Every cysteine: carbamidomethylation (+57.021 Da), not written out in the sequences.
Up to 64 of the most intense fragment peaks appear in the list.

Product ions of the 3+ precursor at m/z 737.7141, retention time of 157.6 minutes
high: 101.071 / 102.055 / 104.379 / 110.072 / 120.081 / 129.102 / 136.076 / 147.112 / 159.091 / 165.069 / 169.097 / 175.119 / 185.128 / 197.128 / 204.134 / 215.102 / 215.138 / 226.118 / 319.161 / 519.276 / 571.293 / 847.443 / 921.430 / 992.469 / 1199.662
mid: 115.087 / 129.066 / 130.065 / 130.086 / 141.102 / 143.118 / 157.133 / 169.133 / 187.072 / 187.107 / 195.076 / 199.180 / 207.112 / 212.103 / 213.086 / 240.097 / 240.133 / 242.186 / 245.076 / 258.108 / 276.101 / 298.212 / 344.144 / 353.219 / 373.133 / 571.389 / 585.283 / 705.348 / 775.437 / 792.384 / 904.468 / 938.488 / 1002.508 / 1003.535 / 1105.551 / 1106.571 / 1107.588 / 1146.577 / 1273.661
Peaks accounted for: 147.112 is y1; 204.134 is y2; 319.161 is y3; 519.276 is y5; 705.348 is y6; 792.384 is y7; 921.430 is y8; 992.469 is y9; 1105.551 is y10; 1273.661 is y12; 215.102 is b2; 344.144 is b3; 585.283 is b5; 938.488 is b8; 1106.571 is b10; 129.102 is y1-H2O; 130.086 is y1-NH3; 187.107 is a2; 353.219 is int(PALA); 373.133 is int(DEQ); 101.071 is imm. Q; 102.055 is imm. E; 159.091 is imm. W
Sequences that fit: {"VDEQLKPQPALAESWTVDGK": "near certain, 99%"}
Modified residues: none | Formula: C98H155N25O33 | Theoretical neutral mass: 2210.1219 Da | Error: -0.7 ppm | Share of listed intensity explained: 38% | Protein: ABC transporter, substrate-binding protein, family 5 (L490_4837, A0ABR4RG43) | Position in protein: 66-85

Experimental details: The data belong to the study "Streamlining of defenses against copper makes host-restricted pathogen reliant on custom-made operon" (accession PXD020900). Organism: Bordetella bronchiseptica. Sample details: material: cells; medium: Stainer-Scholte medium. Proteins were digested with trypsin. Acquired on Q Exactive.